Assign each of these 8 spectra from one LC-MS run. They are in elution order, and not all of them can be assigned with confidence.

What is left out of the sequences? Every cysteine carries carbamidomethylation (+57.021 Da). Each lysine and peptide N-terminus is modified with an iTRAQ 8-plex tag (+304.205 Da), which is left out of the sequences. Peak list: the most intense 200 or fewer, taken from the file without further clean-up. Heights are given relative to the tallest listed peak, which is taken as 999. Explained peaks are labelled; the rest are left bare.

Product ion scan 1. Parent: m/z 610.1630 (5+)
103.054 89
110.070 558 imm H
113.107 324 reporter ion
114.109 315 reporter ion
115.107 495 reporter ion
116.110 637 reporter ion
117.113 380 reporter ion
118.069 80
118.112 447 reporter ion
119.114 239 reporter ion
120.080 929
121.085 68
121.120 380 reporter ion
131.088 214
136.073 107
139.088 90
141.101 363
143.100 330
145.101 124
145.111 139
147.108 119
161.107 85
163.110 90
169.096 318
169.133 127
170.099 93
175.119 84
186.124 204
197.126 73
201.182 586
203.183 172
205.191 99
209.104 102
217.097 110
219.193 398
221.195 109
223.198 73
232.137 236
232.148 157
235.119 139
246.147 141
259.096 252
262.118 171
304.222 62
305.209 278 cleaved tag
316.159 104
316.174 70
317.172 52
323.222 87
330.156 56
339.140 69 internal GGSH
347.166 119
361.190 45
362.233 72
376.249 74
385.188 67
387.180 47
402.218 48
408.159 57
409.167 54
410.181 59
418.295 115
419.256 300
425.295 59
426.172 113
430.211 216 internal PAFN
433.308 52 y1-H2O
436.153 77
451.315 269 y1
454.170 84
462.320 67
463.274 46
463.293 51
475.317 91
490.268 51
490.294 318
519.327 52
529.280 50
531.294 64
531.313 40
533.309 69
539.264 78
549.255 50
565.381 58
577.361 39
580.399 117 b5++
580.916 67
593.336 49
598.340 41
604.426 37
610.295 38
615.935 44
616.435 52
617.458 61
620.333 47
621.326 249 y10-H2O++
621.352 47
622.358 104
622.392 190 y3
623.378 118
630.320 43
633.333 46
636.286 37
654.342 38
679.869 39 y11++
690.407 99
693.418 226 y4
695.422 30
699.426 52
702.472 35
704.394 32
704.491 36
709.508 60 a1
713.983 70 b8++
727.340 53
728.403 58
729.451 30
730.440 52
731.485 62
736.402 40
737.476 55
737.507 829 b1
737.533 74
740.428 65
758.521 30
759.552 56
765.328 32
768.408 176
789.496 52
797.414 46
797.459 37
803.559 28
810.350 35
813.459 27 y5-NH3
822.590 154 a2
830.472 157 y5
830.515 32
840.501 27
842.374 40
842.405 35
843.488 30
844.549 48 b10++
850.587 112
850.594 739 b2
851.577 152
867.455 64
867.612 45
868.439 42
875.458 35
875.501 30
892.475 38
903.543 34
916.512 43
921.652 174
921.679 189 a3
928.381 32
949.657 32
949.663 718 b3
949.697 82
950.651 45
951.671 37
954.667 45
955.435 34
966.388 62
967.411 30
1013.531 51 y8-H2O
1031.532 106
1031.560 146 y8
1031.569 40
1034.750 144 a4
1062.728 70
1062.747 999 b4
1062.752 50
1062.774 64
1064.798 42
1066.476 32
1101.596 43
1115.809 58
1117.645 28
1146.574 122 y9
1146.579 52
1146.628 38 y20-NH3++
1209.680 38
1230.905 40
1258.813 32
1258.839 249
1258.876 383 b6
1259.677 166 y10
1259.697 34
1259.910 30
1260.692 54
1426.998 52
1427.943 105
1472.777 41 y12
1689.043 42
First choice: KLVLPVPAFNVIN[+0.9840]GGSHAGNK with an M+1 precursor
P(correct): 75%
Could also be: KLVLPVPAFN[+0.9840]VIN[+0.9840]GGSHAGNK 15%
Observed mass: 3045.779 Da (M+1 peak)

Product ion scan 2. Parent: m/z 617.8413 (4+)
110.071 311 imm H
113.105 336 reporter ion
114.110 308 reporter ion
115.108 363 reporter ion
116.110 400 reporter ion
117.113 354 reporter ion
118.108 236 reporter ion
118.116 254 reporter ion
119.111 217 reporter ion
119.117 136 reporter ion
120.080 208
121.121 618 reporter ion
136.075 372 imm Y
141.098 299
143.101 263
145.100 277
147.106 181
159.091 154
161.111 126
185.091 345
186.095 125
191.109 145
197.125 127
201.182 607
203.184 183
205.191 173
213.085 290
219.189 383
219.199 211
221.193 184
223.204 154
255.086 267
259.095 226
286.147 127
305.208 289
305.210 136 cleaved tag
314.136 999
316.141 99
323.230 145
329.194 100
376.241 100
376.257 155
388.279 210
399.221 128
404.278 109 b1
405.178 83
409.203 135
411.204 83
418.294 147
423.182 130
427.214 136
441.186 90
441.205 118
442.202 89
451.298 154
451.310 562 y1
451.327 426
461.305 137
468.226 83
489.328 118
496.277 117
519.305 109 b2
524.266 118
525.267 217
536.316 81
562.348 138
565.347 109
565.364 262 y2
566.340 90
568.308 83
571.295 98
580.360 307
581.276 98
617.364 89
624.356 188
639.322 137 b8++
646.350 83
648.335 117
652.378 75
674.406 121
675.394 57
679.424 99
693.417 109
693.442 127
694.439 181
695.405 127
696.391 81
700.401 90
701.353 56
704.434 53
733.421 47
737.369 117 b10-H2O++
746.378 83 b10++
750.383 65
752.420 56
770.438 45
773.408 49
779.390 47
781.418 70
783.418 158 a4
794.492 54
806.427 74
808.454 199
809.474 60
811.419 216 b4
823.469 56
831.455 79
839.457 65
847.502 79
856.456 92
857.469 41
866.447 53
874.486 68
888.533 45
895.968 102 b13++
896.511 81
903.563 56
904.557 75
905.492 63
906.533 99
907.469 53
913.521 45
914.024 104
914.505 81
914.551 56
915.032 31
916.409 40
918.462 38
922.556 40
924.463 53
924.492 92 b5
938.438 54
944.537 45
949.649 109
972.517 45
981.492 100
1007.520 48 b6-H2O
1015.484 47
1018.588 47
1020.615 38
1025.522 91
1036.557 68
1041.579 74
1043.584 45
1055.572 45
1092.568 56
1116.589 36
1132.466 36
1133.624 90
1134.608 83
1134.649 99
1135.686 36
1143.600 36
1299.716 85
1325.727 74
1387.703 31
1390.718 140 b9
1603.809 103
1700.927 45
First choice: VDEYITHN[+0.9840]LTLGEINK
P(correct): 80%
Observed mass: 2467.336 Da

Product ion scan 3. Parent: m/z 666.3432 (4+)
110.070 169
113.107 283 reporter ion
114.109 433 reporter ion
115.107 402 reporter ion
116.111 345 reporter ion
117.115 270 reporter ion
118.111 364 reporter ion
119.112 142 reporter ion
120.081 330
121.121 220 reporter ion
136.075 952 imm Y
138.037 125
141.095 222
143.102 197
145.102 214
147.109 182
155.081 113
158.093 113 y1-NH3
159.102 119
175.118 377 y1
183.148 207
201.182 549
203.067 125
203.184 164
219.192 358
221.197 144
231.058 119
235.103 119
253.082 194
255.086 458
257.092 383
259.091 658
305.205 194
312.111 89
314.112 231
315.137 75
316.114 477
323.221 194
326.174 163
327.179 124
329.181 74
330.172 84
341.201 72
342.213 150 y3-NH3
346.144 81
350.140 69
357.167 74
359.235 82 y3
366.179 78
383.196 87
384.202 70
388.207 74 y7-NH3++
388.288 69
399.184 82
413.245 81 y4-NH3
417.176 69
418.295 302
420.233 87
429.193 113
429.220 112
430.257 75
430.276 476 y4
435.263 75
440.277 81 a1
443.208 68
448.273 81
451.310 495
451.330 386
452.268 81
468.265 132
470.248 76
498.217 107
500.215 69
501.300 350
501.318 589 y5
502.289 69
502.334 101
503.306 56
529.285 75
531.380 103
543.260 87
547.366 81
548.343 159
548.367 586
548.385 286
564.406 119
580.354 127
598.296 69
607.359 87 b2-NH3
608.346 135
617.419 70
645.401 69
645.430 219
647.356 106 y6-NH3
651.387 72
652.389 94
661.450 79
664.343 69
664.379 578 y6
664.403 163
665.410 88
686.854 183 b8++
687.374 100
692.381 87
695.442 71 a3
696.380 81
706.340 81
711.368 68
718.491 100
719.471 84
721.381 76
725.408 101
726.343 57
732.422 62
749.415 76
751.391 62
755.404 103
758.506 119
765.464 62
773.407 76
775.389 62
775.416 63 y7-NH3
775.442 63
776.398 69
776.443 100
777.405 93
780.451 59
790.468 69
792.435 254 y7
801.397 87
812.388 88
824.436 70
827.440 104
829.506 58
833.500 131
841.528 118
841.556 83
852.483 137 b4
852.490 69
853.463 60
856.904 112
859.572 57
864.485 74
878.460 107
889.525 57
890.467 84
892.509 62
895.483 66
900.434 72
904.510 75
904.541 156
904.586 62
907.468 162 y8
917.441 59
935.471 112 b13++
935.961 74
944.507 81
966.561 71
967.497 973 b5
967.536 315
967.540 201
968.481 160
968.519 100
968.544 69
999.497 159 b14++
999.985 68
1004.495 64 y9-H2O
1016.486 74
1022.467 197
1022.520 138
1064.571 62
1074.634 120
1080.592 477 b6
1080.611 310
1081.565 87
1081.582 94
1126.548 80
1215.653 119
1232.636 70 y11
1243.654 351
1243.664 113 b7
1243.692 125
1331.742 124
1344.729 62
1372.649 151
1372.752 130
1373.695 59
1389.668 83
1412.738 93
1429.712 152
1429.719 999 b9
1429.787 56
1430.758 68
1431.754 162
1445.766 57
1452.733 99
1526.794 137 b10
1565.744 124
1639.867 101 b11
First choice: YRVEN[+0.9840]LYEGPLDDQYAAAIR with an M+1 precursor
P(correct): 90%
Mods: deamidation on N5
Matched intensity: 33%
Observed mass: 2661.344 Da (M+1 peak)
Order not shown by the fragments: Y1-E4, A18-I19

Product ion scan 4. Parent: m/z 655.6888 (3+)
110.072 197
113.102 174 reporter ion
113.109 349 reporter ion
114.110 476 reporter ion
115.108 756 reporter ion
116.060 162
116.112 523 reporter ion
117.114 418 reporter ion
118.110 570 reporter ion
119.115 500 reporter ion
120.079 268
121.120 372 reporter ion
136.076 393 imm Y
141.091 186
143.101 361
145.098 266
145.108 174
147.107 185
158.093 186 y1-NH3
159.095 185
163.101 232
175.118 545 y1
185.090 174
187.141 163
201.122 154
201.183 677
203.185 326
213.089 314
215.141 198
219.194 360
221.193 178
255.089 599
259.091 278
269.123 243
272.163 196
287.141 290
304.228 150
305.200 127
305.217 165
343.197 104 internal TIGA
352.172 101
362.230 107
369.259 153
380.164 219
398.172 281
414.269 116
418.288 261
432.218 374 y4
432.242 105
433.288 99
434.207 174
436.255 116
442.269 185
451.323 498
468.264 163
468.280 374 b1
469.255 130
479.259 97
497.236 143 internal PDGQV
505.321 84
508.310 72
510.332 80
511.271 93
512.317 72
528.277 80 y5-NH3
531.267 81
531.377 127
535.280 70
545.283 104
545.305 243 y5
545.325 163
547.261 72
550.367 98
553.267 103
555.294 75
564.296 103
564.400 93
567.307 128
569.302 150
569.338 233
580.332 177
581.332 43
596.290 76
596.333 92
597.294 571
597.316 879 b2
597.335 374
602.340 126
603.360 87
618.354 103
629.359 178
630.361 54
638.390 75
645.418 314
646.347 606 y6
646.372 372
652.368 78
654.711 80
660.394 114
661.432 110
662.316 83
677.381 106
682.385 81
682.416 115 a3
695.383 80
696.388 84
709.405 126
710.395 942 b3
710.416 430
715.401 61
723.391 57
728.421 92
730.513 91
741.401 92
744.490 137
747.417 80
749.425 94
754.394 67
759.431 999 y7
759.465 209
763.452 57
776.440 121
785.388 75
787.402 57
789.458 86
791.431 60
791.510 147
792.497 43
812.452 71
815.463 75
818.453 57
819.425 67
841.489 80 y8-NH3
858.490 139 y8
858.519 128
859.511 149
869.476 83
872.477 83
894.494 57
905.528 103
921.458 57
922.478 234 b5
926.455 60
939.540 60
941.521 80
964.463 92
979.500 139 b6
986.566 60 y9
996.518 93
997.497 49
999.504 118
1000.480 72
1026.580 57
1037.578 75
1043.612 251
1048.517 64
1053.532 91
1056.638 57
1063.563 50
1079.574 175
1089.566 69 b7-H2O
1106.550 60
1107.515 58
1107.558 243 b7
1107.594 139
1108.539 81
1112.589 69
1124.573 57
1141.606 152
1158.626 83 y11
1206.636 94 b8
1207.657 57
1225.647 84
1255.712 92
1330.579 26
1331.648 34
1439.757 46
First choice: YELPDGQVITIGAER
P(correct): 99%
Mods: only the fixed ones
Precursor mass error: -3.9 ppm
Matched intensity: 35%
Observed mass: 1964.045 Da
Order not shown by the fragments: G12-E14

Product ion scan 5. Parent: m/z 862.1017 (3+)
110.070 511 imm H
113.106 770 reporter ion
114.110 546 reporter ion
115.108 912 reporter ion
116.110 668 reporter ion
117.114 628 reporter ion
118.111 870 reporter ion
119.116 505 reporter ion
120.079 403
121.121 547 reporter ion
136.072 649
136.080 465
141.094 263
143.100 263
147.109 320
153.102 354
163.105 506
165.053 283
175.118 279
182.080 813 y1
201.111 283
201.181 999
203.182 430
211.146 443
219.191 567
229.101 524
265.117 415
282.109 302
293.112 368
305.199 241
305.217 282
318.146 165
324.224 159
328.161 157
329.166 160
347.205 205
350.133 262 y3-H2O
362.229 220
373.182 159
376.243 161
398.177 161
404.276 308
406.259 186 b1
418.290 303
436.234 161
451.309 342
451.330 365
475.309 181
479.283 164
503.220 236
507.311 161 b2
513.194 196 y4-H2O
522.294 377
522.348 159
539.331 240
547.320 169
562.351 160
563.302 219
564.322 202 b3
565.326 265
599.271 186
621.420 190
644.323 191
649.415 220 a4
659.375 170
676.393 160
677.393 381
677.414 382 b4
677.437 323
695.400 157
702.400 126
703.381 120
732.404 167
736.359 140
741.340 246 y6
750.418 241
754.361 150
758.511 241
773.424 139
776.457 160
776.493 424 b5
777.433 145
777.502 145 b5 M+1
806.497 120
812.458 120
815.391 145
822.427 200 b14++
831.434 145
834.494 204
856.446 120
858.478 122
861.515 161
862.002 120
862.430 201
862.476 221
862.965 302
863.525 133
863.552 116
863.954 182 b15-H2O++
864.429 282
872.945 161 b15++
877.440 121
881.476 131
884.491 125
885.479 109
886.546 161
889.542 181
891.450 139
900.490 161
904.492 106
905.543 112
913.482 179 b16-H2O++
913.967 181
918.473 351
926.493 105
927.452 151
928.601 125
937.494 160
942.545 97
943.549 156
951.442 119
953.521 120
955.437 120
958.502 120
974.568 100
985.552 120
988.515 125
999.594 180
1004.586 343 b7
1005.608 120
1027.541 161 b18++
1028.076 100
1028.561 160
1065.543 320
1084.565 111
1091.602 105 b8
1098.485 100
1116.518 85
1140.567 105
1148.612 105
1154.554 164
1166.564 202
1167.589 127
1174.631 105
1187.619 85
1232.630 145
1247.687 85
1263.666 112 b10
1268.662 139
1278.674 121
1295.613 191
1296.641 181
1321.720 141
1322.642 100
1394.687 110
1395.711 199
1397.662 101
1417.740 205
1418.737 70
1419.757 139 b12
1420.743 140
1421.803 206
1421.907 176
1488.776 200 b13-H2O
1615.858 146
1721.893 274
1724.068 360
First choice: TTGIVLDSGDGVSHTVPIYEGY
P(correct): 99%
Mods: only the fixed ones
Precursor mass error: -6.9 ppm
Matched intensity: 28%
Observed mass: 2583.283 Da
Order not shown by the fragments: L6-D7, G9-D10, G11-V12, S13-H14, P17-I18, Y19-G21

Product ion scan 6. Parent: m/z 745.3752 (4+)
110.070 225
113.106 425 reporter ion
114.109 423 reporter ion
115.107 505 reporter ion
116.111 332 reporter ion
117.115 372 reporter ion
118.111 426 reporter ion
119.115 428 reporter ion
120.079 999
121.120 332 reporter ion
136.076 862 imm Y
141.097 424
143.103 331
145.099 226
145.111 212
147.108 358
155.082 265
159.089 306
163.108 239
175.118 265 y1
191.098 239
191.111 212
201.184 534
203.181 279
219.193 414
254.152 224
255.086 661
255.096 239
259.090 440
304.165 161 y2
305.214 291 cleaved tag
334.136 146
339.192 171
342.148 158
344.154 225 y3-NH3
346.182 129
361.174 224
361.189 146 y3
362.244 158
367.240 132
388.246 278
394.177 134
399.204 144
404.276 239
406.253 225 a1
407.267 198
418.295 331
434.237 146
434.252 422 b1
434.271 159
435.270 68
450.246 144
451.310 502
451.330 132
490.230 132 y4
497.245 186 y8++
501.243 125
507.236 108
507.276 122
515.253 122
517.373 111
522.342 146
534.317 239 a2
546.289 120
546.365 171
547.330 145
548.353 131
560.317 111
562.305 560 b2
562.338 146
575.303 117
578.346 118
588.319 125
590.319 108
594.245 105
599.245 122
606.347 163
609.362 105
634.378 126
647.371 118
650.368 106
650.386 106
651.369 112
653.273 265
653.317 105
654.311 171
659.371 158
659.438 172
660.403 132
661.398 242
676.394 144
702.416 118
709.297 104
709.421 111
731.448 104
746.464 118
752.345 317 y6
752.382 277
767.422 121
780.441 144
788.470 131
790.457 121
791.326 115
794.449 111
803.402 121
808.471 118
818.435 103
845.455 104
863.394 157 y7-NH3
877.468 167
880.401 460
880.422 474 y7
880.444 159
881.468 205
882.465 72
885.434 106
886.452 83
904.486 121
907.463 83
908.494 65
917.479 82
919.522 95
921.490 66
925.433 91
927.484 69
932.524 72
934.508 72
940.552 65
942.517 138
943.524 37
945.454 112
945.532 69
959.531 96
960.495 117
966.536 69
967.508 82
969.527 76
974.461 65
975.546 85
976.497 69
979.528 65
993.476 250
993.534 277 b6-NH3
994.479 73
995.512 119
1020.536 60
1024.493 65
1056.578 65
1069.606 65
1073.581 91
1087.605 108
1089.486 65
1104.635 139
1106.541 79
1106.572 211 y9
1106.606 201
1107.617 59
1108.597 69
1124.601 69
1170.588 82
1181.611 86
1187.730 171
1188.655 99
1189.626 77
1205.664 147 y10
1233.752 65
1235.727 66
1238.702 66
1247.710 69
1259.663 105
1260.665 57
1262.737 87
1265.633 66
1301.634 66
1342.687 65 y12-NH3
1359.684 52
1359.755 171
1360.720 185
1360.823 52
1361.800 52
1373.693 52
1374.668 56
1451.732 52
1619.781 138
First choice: EQIFSTYSDNQPGVLIQVYEGER with an M+2 precursor
P(correct): 65%
Could also be: EQIFSTYSDN[+0.9840]QPGVLIQVYEGER with an M+1 precursor 25%; EQIFSTYSDNQ[+0.9840]PGVLIQVYEGER with an M+1 precursor 5%
Observed mass: 2977.472 Da (M+2 peak)

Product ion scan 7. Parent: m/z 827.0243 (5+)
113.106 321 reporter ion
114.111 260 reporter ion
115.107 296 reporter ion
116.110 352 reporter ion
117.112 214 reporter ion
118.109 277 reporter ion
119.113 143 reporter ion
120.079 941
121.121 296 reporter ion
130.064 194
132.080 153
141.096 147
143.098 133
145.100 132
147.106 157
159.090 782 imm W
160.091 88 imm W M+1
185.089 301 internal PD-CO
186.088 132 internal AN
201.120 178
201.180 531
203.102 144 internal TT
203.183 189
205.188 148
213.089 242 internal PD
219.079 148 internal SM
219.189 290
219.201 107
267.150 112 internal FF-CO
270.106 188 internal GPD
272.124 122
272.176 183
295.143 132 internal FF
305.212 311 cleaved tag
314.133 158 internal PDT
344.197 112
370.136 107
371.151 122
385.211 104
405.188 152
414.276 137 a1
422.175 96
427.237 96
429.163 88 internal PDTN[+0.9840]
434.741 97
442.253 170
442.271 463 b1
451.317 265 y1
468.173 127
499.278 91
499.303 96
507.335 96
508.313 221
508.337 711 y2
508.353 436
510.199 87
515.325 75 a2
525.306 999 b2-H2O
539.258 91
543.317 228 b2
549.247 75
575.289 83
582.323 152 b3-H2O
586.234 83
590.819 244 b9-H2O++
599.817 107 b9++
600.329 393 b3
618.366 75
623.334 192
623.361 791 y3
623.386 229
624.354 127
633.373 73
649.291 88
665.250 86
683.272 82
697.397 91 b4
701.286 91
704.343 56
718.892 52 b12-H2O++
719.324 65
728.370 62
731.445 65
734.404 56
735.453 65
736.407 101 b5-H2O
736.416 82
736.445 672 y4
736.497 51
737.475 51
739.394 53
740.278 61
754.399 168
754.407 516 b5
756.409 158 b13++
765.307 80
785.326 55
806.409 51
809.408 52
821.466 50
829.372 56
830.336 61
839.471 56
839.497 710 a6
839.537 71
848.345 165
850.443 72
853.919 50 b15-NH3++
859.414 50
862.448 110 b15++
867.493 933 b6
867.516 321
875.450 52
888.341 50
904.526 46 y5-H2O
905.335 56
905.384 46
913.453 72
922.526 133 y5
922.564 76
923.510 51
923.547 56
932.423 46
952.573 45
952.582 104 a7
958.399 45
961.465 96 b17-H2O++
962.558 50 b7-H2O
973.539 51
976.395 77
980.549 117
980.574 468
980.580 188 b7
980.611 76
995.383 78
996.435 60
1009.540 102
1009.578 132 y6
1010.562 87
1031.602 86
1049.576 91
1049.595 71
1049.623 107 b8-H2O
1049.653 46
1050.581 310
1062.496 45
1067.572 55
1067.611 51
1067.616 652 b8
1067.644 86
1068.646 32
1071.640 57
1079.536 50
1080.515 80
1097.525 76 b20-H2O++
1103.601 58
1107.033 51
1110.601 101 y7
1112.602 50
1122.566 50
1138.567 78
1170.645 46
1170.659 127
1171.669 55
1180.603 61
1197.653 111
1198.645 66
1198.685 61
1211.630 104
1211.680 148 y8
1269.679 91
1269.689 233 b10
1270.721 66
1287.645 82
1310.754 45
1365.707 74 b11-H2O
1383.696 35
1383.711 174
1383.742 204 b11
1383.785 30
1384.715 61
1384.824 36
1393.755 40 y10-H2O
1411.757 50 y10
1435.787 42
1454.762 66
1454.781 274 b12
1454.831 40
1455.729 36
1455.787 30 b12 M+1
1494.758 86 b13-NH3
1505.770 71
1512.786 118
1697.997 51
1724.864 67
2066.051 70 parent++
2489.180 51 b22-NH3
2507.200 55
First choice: HTGPGLLSMANAGPDTN[+0.9840]GSQFFITTVTTSWLDGK
P(correct): 65%
Could also be: HTGPGLLSMANAGPDTNGSQFFITTVTTSWLDGK with an M+1 precursor 20%
Observed mass: 4130.085 Da

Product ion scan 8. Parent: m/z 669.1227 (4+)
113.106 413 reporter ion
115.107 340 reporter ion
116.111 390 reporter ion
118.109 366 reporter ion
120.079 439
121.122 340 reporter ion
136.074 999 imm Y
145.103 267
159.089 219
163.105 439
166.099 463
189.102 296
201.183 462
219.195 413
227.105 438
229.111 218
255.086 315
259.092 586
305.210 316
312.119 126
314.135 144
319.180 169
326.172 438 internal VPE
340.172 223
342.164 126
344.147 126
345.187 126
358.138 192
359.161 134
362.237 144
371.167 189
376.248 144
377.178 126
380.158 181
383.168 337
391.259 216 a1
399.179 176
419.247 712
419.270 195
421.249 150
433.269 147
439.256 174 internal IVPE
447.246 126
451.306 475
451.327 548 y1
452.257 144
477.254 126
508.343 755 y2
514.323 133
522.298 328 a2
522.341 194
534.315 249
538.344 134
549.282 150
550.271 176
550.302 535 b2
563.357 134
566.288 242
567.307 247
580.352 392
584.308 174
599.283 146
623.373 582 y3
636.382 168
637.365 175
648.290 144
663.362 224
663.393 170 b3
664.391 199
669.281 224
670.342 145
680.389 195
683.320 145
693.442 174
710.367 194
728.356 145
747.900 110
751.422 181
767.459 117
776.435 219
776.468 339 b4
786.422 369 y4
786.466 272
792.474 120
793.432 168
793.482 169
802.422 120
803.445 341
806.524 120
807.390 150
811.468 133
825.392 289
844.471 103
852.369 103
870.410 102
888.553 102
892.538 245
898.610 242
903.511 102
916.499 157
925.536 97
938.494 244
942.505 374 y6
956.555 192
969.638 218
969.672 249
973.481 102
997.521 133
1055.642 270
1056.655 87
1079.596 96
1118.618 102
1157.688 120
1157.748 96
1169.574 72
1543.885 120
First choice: NMIIVPEM[+15.9949]IGSIIGVYN[+0.9840]GK
P(correct): 60%
Observed mass: 2672.462 Da

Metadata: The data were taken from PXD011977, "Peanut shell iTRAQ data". organism=Arachis hypogaea. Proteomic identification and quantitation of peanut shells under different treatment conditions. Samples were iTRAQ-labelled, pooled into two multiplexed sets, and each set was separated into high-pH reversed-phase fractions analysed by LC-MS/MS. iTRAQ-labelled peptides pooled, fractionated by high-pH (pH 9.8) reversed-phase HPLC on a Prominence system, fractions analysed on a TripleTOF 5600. Experimental condition: run type: fraction series; material: shell; extract: high-pH reversed-phase peptide fraction; itraq channels: mixed treatment conditions. Protease: trypsin. Data acquired on TripleTOF 5600.